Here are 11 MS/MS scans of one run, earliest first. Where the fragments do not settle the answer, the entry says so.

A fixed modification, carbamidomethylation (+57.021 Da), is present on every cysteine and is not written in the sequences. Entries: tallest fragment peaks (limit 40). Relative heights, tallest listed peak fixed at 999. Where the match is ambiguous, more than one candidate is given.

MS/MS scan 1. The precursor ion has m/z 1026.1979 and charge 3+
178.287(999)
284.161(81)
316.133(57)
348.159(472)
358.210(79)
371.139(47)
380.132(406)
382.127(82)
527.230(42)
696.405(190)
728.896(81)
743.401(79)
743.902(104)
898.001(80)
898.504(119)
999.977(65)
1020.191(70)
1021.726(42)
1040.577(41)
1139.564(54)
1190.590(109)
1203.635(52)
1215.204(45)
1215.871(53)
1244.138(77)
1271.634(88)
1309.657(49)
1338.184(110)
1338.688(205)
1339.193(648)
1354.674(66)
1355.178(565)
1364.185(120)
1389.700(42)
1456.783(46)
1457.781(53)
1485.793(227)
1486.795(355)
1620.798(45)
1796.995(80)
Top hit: VTVTGMGM[+15.9949]VMRPITEPGVYSSGIPLQPNK selected as M+1, probability 45%; else VTVTGMGMVM[+15.9949]RPITEPGVYSSGIPLQPNK selected as M+1, probability 40%; else none of these, probability 15%
Too few site-determining ions to place the modification firmly.
Source protein: UDP-3-O-(3-hydroxymyristoyl)glucosamine N-acyltransferase (lpxD, P65323)
Ion assignments under the best match:
| m/z | ion |
|---|---|
| 358.210 | y3 |
| 696.405 | y6 |
| 728.896 | y14^2 |
| 1020.191 | precursor-17^3 |
| 1040.577 | y10 |
| 1190.590 | b23^2 |
| 1203.635 | y11 |
| 1244.138 | y23^2 |
| 1309.657 | y24^2 |
| 1338.184 | y25^2 |
| 1338.688 | y25^2 M+1 |
| 1389.700 | b13 |
| 1456.783 | y14 |
| 1457.781 | y14 M+1 |

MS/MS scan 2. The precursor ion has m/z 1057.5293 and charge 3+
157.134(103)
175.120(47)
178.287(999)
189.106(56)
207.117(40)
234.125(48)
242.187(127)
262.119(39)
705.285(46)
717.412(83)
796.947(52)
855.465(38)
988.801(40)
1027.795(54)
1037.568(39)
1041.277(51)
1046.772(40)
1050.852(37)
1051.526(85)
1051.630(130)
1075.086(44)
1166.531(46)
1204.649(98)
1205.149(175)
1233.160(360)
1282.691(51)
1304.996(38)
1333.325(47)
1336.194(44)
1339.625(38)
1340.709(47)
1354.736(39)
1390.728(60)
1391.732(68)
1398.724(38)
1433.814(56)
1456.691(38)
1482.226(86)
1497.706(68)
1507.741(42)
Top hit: NFNDDVGPYEQSLVGTPVADPNKPLEVVR selected as M+1, probability 55%; else NFN[+0.9840]DDVGPYEQSLVGTPVADPNKPLEVVR, probability 25%; else NFNDDVGPYEQ[+0.9840]SLVGTPVADPNKPLEVVR, probability 5%; else none of these, probability 15%
Source protein: Hydrogenase-2 large chain (hybC, P0ACE1)
Ion assignments under the best match:
| m/z | ion |
|---|---|
| 175.120 | y1 |
| 234.125 | a2 |
| 262.119 | b2 |
| 705.285 | b6 |
| 717.412 | y13^2 |
| 1051.526 | precursor-17^3 |
| 1051.630 | y9 |
| 1204.649 | y22^2 |
| 1205.149 | y22^2 M+1 |
| 1233.160 | y23^2 |
| 1282.691 | y24^2 |
| 1433.814 | y13 |

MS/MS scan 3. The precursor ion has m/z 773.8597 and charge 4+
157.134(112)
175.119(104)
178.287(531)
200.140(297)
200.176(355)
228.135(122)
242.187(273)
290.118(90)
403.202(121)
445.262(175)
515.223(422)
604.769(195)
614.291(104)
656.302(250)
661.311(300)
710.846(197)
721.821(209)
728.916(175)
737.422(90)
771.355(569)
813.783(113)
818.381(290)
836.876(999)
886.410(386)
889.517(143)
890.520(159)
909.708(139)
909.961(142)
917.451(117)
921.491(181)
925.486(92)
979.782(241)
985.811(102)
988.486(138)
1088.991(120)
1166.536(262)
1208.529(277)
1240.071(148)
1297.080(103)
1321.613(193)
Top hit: GVCDLADKYDALVMVDDSHAVGFVGEN[-17.0265]GR, probability 35%; else none of these, probability 65%
Ion assignments:
| m/z | ion |
|---|---|
| 175.119 | y1 |
| 228.135 | int. AVG |
| 515.223 | y5 |
| 604.769 | b11^2 |
| 614.291 | y6 |
| 661.311 | b12^2 |
| 710.846 | b13^2 |
| 721.821 | y14^2 |
| 771.355 | y15^2 |
| 818.381 | y8 |
| 836.876 | y16^2 |
| 886.410 | y17^2 |
| 917.451 | y9 |
| 988.486 | y10 |
| 1166.536 | b22^2 |
| 1208.529 | b11 |
| 1240.071 | b23^2 |
| 1321.613 | b12 |

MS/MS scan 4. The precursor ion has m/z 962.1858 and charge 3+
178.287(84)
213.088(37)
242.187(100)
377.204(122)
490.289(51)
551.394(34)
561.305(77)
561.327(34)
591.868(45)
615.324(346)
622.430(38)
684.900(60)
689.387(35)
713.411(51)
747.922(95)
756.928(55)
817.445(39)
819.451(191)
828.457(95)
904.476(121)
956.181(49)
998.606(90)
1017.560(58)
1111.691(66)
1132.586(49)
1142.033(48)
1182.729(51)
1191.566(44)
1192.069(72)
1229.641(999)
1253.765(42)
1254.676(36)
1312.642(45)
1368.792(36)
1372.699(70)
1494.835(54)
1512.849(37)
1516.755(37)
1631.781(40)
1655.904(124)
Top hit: YGLNIKPVILAADGSE[+14.0157]PDLSQQALTEK, probability 90%
Source protein: Leucine--tRNA ligase (leuS, Q8XBN8)
Ion assignments:
| m/z | ion |
|---|---|
| 213.088 | int. PD |
| 242.187 | int. IK |
| 377.204 | y3 |
| 490.289 | y4 |
| 561.305 | b5 |
| 561.327 | y5 |
| 591.868 | b11^2 |
| 615.324 | y11^2 |
| 684.900 | b13^2 |
| 713.411 | b14^2 |
| 747.922 | b15-18^2 |
| 756.928 | b15^2 |
| 817.445 | y7 |
| 819.451 | b16-18^2 |
| 828.457 | b16^2 |
| 904.476 | y8 |
| 956.181 | precursor-18^3 |
| 998.606 | b9 |
| 1017.560 | y9 |
| 1111.691 | b10 |
| 1132.586 | y10 |
| 1182.729 | b11 |
| 1229.641 | y11 |
| 1253.765 | b12 |
| 1254.676 | b24^2 |
| 1368.792 | b13 |
| 1372.699 | y12 |
| 1494.835 | b15-18 |
| 1512.849 | b15 |
| 1516.755 | y14 |
| 1631.781 | y15 |
| 1655.904 | b16 |

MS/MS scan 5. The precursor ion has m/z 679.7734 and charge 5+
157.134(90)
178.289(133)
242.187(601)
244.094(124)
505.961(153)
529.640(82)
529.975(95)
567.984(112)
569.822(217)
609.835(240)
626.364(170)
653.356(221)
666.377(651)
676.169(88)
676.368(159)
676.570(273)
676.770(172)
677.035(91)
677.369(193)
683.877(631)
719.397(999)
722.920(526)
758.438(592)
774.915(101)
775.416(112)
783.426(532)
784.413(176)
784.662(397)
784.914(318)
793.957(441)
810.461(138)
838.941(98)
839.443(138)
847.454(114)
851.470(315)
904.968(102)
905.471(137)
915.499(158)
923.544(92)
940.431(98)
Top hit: VKGN[+0.9840]GVNQHVLAILAADQQADLSQLASHIGGLR, probability 60%; else VKGNGVN[+0.9840]QHVLAILAADQQADLSQLASHIGGLR, probability 15%; else none of these, probability 25%
Too few site-determining ions to place the modification firmly.
Ion assignments under the best match:
| m/z | ion |
|---|---|
| 244.094 | int. DQ |
| 505.961 | b15^3 |
| 529.640 | b16^3 |
| 529.975 | b16^3 M+1 |
| 567.984 | b17^3 |
| 569.822 | y11^2 |
| 609.835 | b12^2 |
| 626.364 | y12^2 |
| 653.356 | b19^3 |
| 666.377 | b13^2 |
| 676.169 | precursor-18^5 |
| 676.368 | precursor-17^5 |
| 676.570 | precursor-17^5 M+1 |
| 676.770 | precursor-17^5 M+2 |
| 677.035 | b20^3 |
| 677.369 | b20^3 M+1 |
| 683.877 | y13^2 |
| 719.397 | y14^2 |
| 722.920 | b14^2 |
| 758.438 | b15^2 |
| 774.915 | y15-17^2 |
| 775.416 | y15-17^2 M+1 |
| 783.426 | y15^2 |
| 793.957 | b16^2 |
| 810.461 | y8 |
| 838.941 | y16-17^2 |
| 839.443 | y16-17^2 M+1 |
| 847.454 | y16^2 |
| 851.470 | b17^2 |
| 904.968 | y17^2 |
| 905.471 | y17^2 M+1 |
| 915.499 | b18^2 |
| 923.544 | y9 |

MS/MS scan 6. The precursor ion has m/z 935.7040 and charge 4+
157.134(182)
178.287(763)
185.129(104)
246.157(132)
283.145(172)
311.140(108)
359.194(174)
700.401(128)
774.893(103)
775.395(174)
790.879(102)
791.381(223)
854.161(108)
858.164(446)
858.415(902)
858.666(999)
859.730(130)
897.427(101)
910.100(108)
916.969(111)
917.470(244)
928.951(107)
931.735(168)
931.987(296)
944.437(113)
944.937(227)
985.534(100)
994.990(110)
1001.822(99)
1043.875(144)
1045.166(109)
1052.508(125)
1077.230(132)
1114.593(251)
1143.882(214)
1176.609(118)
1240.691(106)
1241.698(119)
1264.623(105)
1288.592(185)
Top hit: no peptide assigned

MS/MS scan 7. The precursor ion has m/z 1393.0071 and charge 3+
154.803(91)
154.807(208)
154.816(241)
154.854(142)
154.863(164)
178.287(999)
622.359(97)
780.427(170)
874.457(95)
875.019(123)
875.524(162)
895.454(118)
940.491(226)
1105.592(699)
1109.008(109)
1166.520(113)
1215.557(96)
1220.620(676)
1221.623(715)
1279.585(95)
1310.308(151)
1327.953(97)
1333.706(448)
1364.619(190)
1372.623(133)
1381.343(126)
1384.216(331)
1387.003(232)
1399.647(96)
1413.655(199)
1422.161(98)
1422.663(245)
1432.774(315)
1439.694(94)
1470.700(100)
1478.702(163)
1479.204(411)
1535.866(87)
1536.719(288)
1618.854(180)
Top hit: SYPQHTIITEESGELEGTDQDVQWVIDPLDGTTNFIK selected as M+1, probability 90%
Source protein: Nus factor SuhB (suhB, P0ADG6)
Ion assignments:
| m/z | ion |
|---|---|
| 622.359 | y5 |
| 780.427 | y7 |
| 895.454 | y8 |
| 940.491 | b8 |
| 1105.592 | y10 |
| 1215.557 | b22^2 |
| 1220.620 | y11 |
| 1221.623 | y11 M+1 |
| 1279.585 | b23^2 |
| 1333.706 | y12 |
| 1372.623 | b24^2 |
| 1387.003 | precursor-17^3 |
| 1413.655 | b25-17^2 |
| 1422.161 | b25^2 |
| 1422.663 | b25^2 M+1 |
| 1432.774 | y13 |
| 1478.702 | b26^2 |
| 1479.204 | b26^2 M+1 |
| 1618.854 | y14 |

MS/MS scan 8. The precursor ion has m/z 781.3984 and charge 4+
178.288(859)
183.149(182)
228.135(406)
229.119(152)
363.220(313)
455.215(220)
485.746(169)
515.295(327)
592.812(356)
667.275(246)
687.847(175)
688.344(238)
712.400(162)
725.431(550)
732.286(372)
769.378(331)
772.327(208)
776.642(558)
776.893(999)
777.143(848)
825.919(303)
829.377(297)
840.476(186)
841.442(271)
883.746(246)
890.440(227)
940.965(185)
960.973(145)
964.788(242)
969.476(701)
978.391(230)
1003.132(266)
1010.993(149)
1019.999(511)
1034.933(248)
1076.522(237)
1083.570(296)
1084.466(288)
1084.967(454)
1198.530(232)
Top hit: ERAELLEELTGTEIYGQISAMVFEQHK selected as M+1, probability 90%
Source protein: Nuclease SbcCD subunit C (sbcC, P13458)
Ion assignments:
| m/z | ion |
|---|---|
| 485.746 | b8^2 |
| 592.812 | b10^2 |
| 687.847 | y12^2 |
| 688.344 | y5 |
| 712.400 | b6 |
| 769.378 | y13^2 |
| 776.642 | precursor-18^4 |
| 776.893 | precursor-17^4 |
| 777.143 | precursor-17^4 M+1 |
| 825.919 | y14^2 |
| 841.442 | b7 |
| 890.440 | y15^2 |
| 940.965 | y16^2 |
| 969.476 | y17^2 |
| 1010.993 | y18-18^2 |
| 1019.999 | y18^2 |
| 1076.522 | y9 |
| 1083.570 | b9 |

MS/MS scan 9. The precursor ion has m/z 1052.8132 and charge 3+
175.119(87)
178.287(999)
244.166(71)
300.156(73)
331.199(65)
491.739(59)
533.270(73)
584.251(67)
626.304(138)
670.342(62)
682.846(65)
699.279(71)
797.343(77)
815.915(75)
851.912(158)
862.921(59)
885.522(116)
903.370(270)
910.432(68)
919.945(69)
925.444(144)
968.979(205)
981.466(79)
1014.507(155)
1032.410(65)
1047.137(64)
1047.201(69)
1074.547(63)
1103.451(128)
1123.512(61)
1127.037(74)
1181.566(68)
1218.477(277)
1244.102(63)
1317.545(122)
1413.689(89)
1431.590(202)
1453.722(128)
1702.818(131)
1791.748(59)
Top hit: HDGTISADIAAQALDMLNVDAEGFDYMDR selected as M+2, probability 99%
Source protein: Holliday junction branch migration complex subunit RuvB (ruvB, P0A813)
Ion assignments:
| m/z | ion |
|---|---|
| 175.119 | y1 |
| 300.156 | int. ADI |
| 584.251 | y4 |
| 626.304 | b13^2 |
| 682.846 | b14^2 |
| 699.279 | y5 |
| 797.343 | b8 |
| 903.370 | y7 |
| 910.432 | b9 |
| 968.979 | b19^2 |
| 981.466 | b10 |
| 1032.410 | y8 |
| 1103.451 | y9 |
| 1218.477 | y10 |
| 1317.545 | y11 |
| 1431.590 | y12 |

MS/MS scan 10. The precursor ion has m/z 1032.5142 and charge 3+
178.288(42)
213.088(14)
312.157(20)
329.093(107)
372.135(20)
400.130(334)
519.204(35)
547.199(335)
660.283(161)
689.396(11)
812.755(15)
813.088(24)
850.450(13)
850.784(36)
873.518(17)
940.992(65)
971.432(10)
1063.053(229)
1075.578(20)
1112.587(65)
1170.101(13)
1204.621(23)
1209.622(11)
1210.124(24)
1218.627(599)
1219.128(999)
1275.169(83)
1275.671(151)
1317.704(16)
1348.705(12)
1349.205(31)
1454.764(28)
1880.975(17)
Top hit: CN[-17.0265]AAFLPDVPFPDTLHLESDLATALAASR, probability 75%; else none of these, probability 25%
Ion assignments:
| m/z | ion |
|---|---|
| 213.088 | int. PD |
| 312.157 | int. PDV |
| 329.093 | b3 |
| 372.135 | a4 |
| 400.130 | b4 |
| 519.204 | a5 |
| 547.199 | b5 |
| 660.283 | b6 |
| 689.396 | y7 |
| 873.518 | y9 |
| 940.992 | y18^2 |
| 971.432 | b9 |
| 1063.053 | y20^2 |
| 1075.578 | y11 |
| 1112.587 | y21^2 |
| 1170.101 | y22^2 |
| 1204.621 | y12 |
| 1209.622 | y23-18^2 |
| 1210.124 | y23-17^2 |
| 1218.627 | y23^2 |
| 1219.128 | y23^2 M+1 |
| 1275.169 | y24^2 |
| 1275.671 | y24^2 M+1 |
| 1317.704 | y13 |
| 1348.705 | y25^2 |
| 1349.205 | y25^2 M+1 |
| 1454.764 | y14 |
| 1880.975 | y18 |

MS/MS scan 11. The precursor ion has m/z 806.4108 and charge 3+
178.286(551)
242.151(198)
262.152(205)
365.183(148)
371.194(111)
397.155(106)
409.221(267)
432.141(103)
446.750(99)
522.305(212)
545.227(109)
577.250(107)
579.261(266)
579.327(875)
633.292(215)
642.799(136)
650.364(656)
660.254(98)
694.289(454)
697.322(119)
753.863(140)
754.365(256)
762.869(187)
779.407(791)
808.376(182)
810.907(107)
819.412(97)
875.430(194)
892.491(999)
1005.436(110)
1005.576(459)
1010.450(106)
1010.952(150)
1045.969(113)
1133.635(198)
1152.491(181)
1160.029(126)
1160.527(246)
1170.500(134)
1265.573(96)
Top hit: RCHLISYQED[-18.0106]GALLQELFSR, probability 15%; else RCHLIS[-18.0106]YQEDGALLQELFSR, probability 15%; else RCHLISYQE[-18.0106]DGALLQELFSR, probability 10%; else none of these, probability 60%
Too few site-determining ions to place the modification firmly.
Ion assignments under the best match:
| m/z | ion |
|---|---|
| 242.151 | int. GAL |
| 262.152 | y2 |
| 371.194 | int. LQE |
| 409.221 | y3 |
| 446.750 | y7^2 |
| 522.305 | y4 |
| 642.799 | b10^2 |
| 754.365 | b13-18^2 |
| 779.407 | y6 |
| 810.907 | b14-18^2 |
| 875.430 | b15-17^2 |
| 892.491 | y7 |
| 1005.576 | y8 |
| 1133.635 | y10 |

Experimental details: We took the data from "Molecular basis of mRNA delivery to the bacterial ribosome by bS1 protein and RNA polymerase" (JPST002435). Taxonomy: Escherichia coli. The protein sample was treated with trypsin for digestion. The fragmentation method was HCD, and the measurements were made on Orbitrap Fusion Lumos.